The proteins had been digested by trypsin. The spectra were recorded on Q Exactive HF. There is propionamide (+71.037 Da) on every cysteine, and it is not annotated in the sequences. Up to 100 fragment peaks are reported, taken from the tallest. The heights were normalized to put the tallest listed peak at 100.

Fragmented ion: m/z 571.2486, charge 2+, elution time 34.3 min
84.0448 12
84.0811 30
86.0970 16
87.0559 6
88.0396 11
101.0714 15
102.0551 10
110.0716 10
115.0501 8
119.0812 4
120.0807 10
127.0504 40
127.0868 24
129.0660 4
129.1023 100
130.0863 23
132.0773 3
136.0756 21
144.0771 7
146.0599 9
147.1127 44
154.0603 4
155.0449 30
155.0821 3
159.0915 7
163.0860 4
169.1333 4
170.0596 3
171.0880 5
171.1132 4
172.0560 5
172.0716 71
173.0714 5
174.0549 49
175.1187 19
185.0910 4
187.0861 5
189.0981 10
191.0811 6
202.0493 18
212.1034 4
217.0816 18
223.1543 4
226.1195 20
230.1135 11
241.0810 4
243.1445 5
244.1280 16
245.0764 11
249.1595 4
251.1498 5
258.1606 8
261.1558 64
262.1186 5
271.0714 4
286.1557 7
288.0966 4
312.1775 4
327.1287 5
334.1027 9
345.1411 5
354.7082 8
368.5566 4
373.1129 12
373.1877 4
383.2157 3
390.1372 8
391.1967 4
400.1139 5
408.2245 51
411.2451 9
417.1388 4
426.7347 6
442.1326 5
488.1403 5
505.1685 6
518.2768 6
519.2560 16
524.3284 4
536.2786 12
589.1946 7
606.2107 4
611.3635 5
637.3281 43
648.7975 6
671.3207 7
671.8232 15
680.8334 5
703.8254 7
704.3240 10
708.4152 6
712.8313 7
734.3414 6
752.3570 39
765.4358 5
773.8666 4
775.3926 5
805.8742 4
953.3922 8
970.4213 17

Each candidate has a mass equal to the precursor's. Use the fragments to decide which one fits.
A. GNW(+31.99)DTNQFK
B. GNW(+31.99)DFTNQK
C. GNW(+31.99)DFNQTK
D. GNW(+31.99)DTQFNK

Selected: D, GNW(+31.99)DTQFNK. How many b and y ions does each candidate match? 9 for A, 7 for B, 7 for C and 11 for D.

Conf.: fairly confident, 90%
Annotated peaks:
- 147.1127: y1
- 261.1558: y2
- 408.2245: y3
- 536.2786: y4
- 637.3281: y5
- 752.3570: y6
- 970.4213: y7
- 172.0716: b2
- 390.1372: b3
- 505.1685: b4
- 606.2107: b5
- 129.1023: y1-H2O
- 130.0863: y1-NH3
- 243.1445: y2-H2O
- 244.1280: y2-NH3
- 391.1967: y3-NH3
- 519.2560: y4-NH3
- 734.3414: y6-H2O
- 953.3922: y7-NH3
- 154.0603: b2-H2O
- 155.0449: b2-NH3
- 373.1129: b3-NH3
- 488.1403: b4-NH3
- 589.1946: b5-NH3
- 144.0771: a2
- 212.1034: internal-TQ-H2O
- 217.0816: internal-DT
- 230.1135: internal-TQ
- 262.1186: internal-FN
- 327.1287: internal-DTQ-H2O
- 334.1027: internal-W(+31.99)D
- 345.1411: internal-DTQ
- 84.0448: Q-NH3 immonium
- 84.0811: K-NH3 immonium
- 87.0559: N immonium
- 88.0396: D immonium
- 101.0714: Q immonium
- 120.0807: F immonium
- 159.0915: W immonium